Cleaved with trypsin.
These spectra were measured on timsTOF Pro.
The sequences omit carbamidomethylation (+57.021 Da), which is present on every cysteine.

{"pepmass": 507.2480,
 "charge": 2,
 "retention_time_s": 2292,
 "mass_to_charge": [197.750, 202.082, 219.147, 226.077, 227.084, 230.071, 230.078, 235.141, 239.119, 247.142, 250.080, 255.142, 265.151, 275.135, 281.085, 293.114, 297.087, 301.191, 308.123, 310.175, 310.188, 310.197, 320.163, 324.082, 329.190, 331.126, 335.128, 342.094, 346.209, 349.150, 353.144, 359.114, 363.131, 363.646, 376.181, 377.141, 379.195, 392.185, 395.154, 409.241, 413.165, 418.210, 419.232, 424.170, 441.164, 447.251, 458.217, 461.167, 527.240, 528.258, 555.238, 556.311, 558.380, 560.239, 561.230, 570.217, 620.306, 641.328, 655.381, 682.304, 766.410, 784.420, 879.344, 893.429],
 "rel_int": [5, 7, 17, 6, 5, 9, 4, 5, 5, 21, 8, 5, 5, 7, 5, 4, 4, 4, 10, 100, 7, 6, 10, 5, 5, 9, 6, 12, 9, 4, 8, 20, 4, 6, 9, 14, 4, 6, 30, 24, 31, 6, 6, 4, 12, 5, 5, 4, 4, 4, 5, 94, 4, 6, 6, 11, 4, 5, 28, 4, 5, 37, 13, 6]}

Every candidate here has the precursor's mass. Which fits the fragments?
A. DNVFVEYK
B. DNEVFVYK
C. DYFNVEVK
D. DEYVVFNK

B, DNEVFVYK. Counting the matched b and y ions gives 3 for A, 7 for B, 0 for C and 0 for D.

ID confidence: 99%
Peaks accounted for: y2 310.175 | y4 556.311 | y6 784.420 | y5 655.381 | y3 409.241 | internal-VF 247.142 | b3 359.114 | internal-VF-CO 219.147 | b4-NH3 441.164 | b3-NH3 342.094 | a3 331.126 | internal-VFV 346.209 | a2 202.082 | y6-H2O 766.410 | b2 230.078